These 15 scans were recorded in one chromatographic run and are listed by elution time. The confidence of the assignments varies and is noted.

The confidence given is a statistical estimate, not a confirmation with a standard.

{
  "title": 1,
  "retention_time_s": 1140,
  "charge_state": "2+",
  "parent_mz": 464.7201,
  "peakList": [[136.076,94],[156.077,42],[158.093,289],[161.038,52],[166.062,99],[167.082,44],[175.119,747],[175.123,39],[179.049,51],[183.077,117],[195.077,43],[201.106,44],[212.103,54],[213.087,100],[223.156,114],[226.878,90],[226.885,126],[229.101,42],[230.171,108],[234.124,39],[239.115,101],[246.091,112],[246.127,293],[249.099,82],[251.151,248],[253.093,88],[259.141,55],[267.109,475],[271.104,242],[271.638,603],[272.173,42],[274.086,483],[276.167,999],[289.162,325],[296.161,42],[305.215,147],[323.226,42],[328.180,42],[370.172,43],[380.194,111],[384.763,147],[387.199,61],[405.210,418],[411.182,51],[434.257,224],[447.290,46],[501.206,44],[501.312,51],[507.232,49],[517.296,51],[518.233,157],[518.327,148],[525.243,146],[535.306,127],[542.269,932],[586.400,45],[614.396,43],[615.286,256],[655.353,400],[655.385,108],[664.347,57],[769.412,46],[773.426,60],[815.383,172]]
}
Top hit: [Acetyl]-AC[Carbamidomethyl]LHETR
Estimated probability: 0.95
Close rivals: none
Theoretical neutral mass: 927.4233 Da
Explained intensity: 62%
Neutral mass: 927.426 Da
Marked peaks: y2 = 276.167, y4 = 542.269, y1 = 175.119, y4^2 = 271.638, b2 = 274.086, int(HE) = 267.109, y3 = 405.210, y5 = 655.353, y1-NH3 = 158.093, int(LH) = 251.151, y6 = 815.383, y4-NH3 = 525.243, int(LH-CO) = 223.156, a2 = 246.091, int(LHE) = 380.194, int(HE-CO) = 239.115, int(HE-H2O) = 249.099, y3-H2O = 387.199, y2-NH3 = 259.141, int(C[Carbamidomethyl]LH) = 411.182, y5^2 = 328.180

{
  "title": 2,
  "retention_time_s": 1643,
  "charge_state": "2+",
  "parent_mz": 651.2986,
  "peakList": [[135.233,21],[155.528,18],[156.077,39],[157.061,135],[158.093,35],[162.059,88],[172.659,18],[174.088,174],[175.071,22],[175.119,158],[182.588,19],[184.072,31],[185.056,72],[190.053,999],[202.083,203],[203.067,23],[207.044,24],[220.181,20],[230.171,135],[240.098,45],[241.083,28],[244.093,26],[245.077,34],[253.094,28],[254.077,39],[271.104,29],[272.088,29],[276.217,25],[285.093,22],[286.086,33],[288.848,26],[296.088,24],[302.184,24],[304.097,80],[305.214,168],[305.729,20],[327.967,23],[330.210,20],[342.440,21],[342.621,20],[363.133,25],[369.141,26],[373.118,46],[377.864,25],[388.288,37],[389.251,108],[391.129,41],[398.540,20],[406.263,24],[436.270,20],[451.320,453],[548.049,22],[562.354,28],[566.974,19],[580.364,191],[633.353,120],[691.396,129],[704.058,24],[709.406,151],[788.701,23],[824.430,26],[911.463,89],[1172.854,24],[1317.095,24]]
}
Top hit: [Acetyl]-M[Oxidation]NSSDEEK[TMTpro]
Estimated probability: 0.95
Close rivals: none
Theoretical neutral mass: 1300.5778 Da
Explained intensity: 70%
Neutral mass: 1300.583 Da
Marked peaks: b1 = 190.053, y1 = 451.320, int(NS) = 202.083, y2 = 580.364, int(NS-CO) = 174.088, tag ion = 305.214, y3 = 709.406, int(SS-H2O) = 157.061, y3-H2O = 691.396, y5 = 911.463, a1 = 162.059, b2 = 304.097, int(SD-H2O) = 185.056, b3-H2O = 373.118, b2-CH4SO = 240.098, b3 = 391.129, int(DE) = 245.077, b2-H2O = 286.086, int(NS-H2O) = 184.072, y2-H2O = 562.354, y4 = 824.430, a3 = 363.133, int(SD) = 203.067, int(SS) = 175.071

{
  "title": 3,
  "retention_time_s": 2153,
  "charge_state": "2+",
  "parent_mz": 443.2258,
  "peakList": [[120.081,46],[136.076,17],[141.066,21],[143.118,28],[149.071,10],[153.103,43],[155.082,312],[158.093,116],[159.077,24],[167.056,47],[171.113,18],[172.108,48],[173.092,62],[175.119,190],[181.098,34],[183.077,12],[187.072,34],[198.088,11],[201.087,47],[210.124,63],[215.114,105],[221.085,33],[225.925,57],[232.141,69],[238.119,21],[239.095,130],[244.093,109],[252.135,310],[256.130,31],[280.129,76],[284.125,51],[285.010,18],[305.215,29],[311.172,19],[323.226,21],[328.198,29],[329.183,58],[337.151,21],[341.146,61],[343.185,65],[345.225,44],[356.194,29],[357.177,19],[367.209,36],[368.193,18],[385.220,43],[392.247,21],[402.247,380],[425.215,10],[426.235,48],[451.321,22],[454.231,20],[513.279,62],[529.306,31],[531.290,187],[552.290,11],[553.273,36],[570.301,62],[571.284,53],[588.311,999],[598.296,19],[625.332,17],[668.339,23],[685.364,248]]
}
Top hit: [Acetyl]-GTPGEGLGR
Estimated probability: 0.98
Close rivals: none
Theoretical neutral mass: 884.4352 Da
Explained intensity: 73%
Neutral mass: 884.437 Da
Marked peaks: y6 = 588.311, y4 = 402.247, int(PG) = 155.082, y7 = 685.364, y1 = 175.119, y5 = 531.290, y1-NH3 = 158.093, int(GEG) = 244.093, y2-NH3 = 215.114, b3-H2O = 280.129, y2 = 232.141, y7^2 = 343.185, a2 = 173.092, y5-H2O = 513.279, y6-H2O = 570.301, int(PGEG) = 341.146, y6-NH3 = 571.284, int(PGE) = 284.125, b2 = 201.087, y3 = 345.225, y4-NH3 = 385.220, int(GE) = 187.072, int(TPG) = 256.130, y3-NH3 = 328.198, int(GL-CO) = 143.118, int(GE-CO) = 159.077, y7-NH3 = 668.339, b4-H2O = 337.151, int(TPG-H2O) = 238.119, int(PGEGL) = 454.231, int(GEGL) = 357.177, int(GL) = 171.113, b2-H2O = 183.077

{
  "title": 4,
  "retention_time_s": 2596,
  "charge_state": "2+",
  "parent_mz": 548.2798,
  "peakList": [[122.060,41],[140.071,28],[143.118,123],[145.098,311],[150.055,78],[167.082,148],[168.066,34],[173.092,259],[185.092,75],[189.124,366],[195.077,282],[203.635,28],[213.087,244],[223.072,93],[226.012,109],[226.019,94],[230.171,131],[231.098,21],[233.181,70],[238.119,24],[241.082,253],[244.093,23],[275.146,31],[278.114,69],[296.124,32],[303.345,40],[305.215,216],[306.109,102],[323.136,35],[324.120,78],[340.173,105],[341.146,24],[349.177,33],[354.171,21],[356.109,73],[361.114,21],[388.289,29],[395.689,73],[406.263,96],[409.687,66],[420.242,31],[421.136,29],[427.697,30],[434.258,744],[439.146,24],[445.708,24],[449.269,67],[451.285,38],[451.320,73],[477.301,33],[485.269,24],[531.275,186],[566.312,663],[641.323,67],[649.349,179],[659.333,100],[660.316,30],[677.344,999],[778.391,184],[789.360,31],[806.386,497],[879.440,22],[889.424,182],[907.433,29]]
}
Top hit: unassigned
Neutral mass: 1094.545 Da

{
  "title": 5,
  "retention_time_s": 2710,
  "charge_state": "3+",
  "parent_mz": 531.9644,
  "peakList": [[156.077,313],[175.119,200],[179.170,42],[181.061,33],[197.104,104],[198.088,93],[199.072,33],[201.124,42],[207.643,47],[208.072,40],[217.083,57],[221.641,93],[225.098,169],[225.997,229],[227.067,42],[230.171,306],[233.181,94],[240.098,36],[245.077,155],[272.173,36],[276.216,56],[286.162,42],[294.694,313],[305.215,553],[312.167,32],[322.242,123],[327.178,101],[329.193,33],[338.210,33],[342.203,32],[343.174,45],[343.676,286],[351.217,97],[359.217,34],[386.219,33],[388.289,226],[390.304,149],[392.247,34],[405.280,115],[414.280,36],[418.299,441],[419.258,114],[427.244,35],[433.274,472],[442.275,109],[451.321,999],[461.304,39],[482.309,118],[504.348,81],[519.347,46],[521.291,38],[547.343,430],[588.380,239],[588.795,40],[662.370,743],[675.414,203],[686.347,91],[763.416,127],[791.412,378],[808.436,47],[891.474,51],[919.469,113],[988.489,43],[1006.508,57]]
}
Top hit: [TMTpro]-LEDEQSHK[TMTpro]
Estimated probability: 0.95
Close rivals: none
Theoretical neutral mass: 1592.8655 Da
Explained intensity: 57%
Neutral mass: 1592.871 Da
Marked peaks: y1 = 451.321, b3 = 662.370, tag ion = 305.215, b1 = 418.299, b2 = 547.343, b4 = 791.412, y2^2 = 294.694, y2 = 588.380, y3 = 675.414, int(SH) = 225.098, int(ED) = 245.077, a1 = 390.304, a4 = 763.416, b5 = 919.469, int(SH-CO) = 197.104, int(ED-CO) = 217.083, b6 = 1006.508, a5 = 891.474, a2 = 519.347, b6-H2O = 988.489, int(ED-H2O) = 227.067, y7^2 = 588.795, y3^2 = 338.210

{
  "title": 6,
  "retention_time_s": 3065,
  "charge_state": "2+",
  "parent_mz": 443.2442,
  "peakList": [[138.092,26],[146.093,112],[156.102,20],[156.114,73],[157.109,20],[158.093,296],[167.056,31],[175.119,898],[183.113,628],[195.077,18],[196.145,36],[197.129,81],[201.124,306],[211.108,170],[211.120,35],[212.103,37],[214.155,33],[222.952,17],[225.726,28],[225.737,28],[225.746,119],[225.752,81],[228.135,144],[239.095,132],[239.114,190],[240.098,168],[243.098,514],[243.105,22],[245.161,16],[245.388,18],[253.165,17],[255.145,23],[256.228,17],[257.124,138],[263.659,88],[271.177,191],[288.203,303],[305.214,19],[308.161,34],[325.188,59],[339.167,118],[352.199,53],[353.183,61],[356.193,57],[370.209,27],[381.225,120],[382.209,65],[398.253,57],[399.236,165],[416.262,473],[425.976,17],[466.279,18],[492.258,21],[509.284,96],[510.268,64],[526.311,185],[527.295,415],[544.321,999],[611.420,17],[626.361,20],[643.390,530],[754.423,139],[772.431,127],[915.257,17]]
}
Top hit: [Acetyl]-AEVQQLR
Estimated probability: 0.98
Close rivals: none
Theoretical neutral mass: 884.4716 Da
Explained intensity: 63%
Neutral mass: 884.474 Da
Marked peaks: y4 = 544.321, y1 = 175.119, y5 = 643.390, b2 = 243.098, y3 = 416.262, y4-NH3 = 527.295, y2 = 288.203, y1-NH3 = 158.093, y2-NH3 = 271.177, y4-H2O = 526.311, y3-NH3 = 399.236, int(VQ) = 228.135, y6-H2O = 754.423, int(QQ) = 257.124, y6 = 772.431, y3-H2O = 398.253, int(VQQ) = 356.193, int(QQL) = 370.209, y5-NH3 = 626.361, y1-H2O = 157.109

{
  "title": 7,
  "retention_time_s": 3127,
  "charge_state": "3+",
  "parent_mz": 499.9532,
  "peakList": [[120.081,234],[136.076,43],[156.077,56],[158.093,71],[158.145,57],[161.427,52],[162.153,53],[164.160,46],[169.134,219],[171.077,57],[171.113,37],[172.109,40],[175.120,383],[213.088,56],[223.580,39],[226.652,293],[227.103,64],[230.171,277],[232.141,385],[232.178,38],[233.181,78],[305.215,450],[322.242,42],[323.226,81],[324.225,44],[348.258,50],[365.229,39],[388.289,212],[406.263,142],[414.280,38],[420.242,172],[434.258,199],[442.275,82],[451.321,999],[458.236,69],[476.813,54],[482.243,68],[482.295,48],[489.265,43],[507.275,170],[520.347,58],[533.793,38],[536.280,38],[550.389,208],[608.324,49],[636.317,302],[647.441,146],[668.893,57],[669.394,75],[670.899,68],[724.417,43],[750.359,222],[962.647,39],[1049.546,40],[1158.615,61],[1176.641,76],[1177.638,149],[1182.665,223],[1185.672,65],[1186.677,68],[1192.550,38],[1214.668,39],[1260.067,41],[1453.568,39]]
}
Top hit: [TMTpro]-DSENTPVK[TMTpro]
Estimated probability: 0.95
Close rivals: none
Theoretical neutral mass: 1496.8332 Da
Explained intensity: 36%
Neutral mass: 1496.838 Da
Marked peaks: y1 = 451.321, tag ion = 305.215, b3 = 636.317, b4 = 750.359, y2 = 550.389, b1 = 420.242, b2 = 507.275, y3 = 647.441, a3 = 608.324, y3^2 = 324.225, b2-H2O = 489.265

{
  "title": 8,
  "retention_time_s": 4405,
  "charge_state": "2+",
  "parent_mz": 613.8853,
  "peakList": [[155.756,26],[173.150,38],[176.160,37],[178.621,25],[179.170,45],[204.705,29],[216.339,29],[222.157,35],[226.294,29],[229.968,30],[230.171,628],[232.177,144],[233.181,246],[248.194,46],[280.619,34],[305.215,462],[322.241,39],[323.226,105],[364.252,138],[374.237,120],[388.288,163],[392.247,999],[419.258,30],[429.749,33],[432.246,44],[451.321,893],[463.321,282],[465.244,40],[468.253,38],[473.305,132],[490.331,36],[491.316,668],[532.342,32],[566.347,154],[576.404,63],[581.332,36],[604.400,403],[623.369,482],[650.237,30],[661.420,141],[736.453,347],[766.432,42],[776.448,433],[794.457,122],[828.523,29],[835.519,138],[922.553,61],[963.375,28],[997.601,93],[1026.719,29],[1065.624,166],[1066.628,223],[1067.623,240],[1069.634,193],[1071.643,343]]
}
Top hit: unidentified
Neutral mass: 1225.756 Da

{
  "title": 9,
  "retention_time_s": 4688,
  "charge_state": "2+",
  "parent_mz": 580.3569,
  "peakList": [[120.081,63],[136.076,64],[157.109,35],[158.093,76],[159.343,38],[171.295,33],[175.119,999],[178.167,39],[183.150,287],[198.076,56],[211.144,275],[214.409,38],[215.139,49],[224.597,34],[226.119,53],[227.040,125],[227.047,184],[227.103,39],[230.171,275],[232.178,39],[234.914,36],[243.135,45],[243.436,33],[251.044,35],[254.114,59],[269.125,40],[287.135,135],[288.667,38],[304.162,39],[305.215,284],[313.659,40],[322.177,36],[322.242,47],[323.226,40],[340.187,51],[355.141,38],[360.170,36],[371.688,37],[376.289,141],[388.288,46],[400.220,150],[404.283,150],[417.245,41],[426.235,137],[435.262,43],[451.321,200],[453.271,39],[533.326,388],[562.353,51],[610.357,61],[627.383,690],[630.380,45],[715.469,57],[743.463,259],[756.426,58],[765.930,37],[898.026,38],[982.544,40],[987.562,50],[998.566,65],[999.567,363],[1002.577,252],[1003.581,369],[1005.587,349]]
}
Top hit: [TMTpro]-VEPIIER
Estimated probability: 0.90
Close rivals: none
Theoretical neutral mass: 1158.6933 Da
Explained intensity: 55%
Neutral mass: 1158.699 Da
Marked peaks: y1 = 175.119, y5 = 627.383, b2 = 533.326, int(PI-CO) = 183.150, tag ion = 305.215, int(PI) = 211.144, b4 = 743.463, y3-NH3 = 400.220, b1 = 404.283, a1 = 376.289, y2-NH3 = 287.135, y1-NH3 = 158.093, y5-NH3 = 610.357, y6 = 756.426, a4 = 715.469, int(EPI) = 340.187, int(IE-CO) = 215.139, b3 = 630.380, int(IE) = 243.135, y3 = 417.245, int(EPII) = 453.271, y2 = 304.162, int(EP) = 227.103, int(EPI-H2O) = 322.177, y1-H2O = 157.109

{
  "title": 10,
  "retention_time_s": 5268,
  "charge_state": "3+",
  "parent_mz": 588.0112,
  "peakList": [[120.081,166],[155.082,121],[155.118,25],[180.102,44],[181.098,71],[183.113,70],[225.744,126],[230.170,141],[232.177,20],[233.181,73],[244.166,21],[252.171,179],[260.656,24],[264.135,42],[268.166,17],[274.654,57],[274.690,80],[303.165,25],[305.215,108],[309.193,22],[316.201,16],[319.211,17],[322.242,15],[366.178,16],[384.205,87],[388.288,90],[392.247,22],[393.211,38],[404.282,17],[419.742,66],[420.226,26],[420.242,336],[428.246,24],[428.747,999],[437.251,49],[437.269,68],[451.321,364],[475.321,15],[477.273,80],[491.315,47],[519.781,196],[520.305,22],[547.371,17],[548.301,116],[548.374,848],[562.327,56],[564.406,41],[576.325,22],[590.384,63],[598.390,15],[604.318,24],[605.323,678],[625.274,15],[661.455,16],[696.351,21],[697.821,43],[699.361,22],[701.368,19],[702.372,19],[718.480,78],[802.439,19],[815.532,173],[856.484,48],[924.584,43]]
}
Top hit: [TMTpro]-DQGLPVWNPK[TMTpro]
Estimated probability: 0.35
Close rivals: none
Neutral mass: 1761.012 Da
Marked peaks: y2 = 548.374, b3 = 605.323, y1 = 451.321, b1 = 420.242, b2 = 548.301, tag ion = 305.215, y2^2 = 274.690, a1 = 392.247, a2 = 520.305, int(GLP) = 268.166

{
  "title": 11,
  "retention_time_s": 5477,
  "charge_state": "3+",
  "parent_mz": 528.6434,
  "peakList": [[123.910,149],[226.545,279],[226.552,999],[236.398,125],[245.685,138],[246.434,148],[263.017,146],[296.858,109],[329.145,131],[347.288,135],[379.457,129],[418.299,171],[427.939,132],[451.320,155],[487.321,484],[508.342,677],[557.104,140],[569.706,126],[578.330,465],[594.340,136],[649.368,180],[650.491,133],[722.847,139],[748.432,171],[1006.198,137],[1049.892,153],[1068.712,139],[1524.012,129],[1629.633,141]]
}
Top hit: [TMTpro]-LC[Carbamidomethyl]AVNDVGK[TMTpro]
Estimated probability: 0.90
Close rivals: none
Theoretical neutral mass: 1582.8998 Da
Explained intensity: 31%
Neutral mass: 1582.908 Da
Marked peaks: y2 = 508.342, b2 = 578.330, b3 = 649.368, b1 = 418.299, b4 = 748.432, y1 = 451.320, int(VND) = 329.145

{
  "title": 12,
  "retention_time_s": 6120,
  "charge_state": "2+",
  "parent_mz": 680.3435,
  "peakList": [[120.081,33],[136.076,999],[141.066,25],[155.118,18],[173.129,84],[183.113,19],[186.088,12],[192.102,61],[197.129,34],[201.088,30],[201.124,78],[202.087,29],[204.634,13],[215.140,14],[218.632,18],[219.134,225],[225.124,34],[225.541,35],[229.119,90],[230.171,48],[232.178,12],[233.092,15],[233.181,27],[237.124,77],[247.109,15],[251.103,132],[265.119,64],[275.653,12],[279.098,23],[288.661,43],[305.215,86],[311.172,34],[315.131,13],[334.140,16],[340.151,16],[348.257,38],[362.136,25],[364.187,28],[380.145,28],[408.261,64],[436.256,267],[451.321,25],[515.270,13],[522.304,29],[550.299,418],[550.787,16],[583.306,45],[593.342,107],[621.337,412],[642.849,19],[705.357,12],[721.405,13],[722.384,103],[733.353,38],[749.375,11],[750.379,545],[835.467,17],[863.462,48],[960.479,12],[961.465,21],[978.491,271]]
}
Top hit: [TMTpro]-MNAELDYTV
Estimated probability: 0.90
Close rivals: none
Theoretical neutral mass: 1358.6713 Da
Explained intensity: 84%
Neutral mass: 1358.672 Da
Marked peaks: Imm-Y = 136.076, b4 = 750.379, b2 = 550.299, b3 = 621.337, b6 = 978.491, b1 = 436.256, y2 = 219.134, int(DY-CO) = 251.103, a3 = 593.342, a4 = 722.384, int(LD) = 229.119, tag ion = 305.215, y2-H2O = 201.124, int(YT-CO) = 237.124, int(YT) = 265.119, a1 = 408.261, b5 = 863.462, b4-NH3 = 733.353, int(AE) = 201.088, a2 = 522.304, y3-H2O = 364.187, int(DYT) = 380.145, int(DYT-H2O) = 362.136, int(DY) = 279.098, b6-NH3 = 961.465, a5 = 835.467, int(YT-H2O) = 247.109, int(NAE) = 315.131, int(NA) = 186.088, b6-H2O = 960.479

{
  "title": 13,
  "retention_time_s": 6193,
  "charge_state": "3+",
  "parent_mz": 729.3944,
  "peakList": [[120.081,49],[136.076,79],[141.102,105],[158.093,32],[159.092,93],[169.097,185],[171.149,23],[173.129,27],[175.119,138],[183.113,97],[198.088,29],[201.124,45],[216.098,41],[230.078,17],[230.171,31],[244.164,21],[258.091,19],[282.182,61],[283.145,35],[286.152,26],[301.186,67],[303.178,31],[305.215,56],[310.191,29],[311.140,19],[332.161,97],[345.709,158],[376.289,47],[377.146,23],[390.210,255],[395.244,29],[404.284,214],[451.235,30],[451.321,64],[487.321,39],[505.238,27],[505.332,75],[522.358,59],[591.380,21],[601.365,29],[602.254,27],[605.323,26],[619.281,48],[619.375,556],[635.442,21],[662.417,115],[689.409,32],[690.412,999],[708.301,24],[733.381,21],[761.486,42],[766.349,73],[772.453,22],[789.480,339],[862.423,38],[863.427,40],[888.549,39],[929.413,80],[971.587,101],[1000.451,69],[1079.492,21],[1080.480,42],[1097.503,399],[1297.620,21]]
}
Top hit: no peptide assigned
Neutral mass: 2185.161 Da

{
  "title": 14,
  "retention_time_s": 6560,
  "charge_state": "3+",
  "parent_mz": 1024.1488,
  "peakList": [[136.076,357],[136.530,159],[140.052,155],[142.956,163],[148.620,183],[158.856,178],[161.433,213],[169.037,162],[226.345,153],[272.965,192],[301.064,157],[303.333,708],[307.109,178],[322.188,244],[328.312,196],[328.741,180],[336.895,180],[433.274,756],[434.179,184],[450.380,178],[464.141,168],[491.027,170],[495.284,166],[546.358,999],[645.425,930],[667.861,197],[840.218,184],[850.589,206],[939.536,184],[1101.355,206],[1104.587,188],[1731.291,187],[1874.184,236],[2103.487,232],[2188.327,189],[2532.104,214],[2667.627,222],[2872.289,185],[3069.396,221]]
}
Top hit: [TMTpro]-QQYFTQRSAFDQC[Carbamidomethyl]ADSAQPGGTFR
Estimated probability: 0.60
Close rivals: [TMTpro]-NTSTSSSASGGLSM[Oxidation]TVEGPEGSEREHR, 0.05
Neutral mass: 3069.425 Da
Marked peaks, taking the likeliest candidate: b1 = 433.274, Imm-Y = 136.076, y2 = 322.188

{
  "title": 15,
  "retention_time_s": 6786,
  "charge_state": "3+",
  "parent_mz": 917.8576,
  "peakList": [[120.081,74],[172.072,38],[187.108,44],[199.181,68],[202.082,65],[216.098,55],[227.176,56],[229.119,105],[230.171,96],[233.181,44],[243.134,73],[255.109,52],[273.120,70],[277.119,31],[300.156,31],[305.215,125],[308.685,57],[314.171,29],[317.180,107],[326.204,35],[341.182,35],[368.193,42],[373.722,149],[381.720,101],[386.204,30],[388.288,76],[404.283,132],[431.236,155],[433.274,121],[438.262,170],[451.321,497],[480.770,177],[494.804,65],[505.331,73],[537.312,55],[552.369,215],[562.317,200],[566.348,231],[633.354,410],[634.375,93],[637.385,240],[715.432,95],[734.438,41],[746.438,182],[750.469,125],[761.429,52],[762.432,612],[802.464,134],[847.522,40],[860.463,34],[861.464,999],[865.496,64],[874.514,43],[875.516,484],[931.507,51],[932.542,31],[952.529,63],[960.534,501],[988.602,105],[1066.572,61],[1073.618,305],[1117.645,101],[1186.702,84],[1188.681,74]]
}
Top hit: [TMTpro]-QEAIDVLLLGNTLNSDLADK[TMTpro] with an M+1 precursor
Estimated probability: 0.90
Close rivals: none
Theoretical neutral mass: 2749.5359 Da
Explained intensity: 55%
Neutral mass: 2750.551 Da (M+1 peak)
Marked peaks: b5 = 861.464, b6 = 960.534, y1 = 451.321, b3 = 633.354, b7 = 1073.618, y3 = 637.385, y2 = 566.348, b2 = 562.317, b4 = 746.438, tag ion = 305.215, y4 = 750.469, b1 = 433.274, int(ID) = 229.119, b8 = 1186.702, int(GNT) = 273.120, int(LL-CO) = 199.181, int(NS) = 202.082, y5 = 865.496, y6 = 952.529, y7 = 1066.572, int(LL) = 227.176, int(NT) = 216.098, int(GNT-H2O) = 255.109, int(GN) = 172.072, a6 = 932.542, int(AID) = 300.156, int(LGNT) = 386.204, int(EAI) = 314.171
Probably mixed in: [TMTpro]-VTEQLIEAISNGDFESYTK[TMTpro]/3 at m/z 918.16, with b2 = 505.331, y2 = 552.369, b3 = 634.375, y3 = 715.432, b4 = 762.432, y4 = 802.464, b5 = 875.516, y5 = 931.507, b6 = 988.602, b7 = 1117.645, b8 = 1188.681

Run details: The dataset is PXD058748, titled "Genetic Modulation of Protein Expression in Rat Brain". Derived from Rattus norvegicus. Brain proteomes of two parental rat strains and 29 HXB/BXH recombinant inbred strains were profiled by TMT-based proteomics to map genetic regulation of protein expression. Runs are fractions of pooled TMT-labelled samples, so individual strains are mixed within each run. Sample details: material: whole brain. The digest was prepared with trypsin. The fragmentation method was HCD, and the measurements were made on Orbitrap Fusion.